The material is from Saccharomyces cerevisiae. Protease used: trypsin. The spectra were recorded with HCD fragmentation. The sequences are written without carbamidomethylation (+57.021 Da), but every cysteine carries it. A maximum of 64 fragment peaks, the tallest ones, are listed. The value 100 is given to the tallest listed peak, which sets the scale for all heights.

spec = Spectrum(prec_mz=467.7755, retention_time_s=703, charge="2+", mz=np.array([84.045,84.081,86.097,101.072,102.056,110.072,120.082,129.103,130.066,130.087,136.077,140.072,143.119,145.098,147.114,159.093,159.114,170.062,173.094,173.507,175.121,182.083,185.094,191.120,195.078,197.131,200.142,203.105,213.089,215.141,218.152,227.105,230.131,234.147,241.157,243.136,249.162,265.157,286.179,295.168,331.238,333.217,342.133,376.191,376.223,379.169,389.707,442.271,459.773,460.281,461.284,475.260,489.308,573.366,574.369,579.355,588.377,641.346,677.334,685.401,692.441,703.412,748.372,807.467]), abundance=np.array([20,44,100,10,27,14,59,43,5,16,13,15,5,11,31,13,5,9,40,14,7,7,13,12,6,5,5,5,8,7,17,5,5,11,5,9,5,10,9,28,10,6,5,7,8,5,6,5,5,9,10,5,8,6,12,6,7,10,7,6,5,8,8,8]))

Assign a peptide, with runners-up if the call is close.
FAQVIGATK 99%

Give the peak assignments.
84.045 -> Q-NH3 immonium, 84.081 -> K-NH3 immonium, 86.097 -> L/I immonium, 101.072 -> Q immonium, 120.082 -> F immonium, 129.103 -> y1-H2O, 130.087 -> y1-NH3, 147.114 -> y1, 191.120 -> a2, 286.179 -> y6-NH3 2+, 376.223 -> y4, 489.308 -> y5, 588.377 -> y6

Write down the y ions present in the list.
y1, y4, y5 and y6.

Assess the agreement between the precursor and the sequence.
m/z (calc) = 467.7715; error = +8.6 ppm.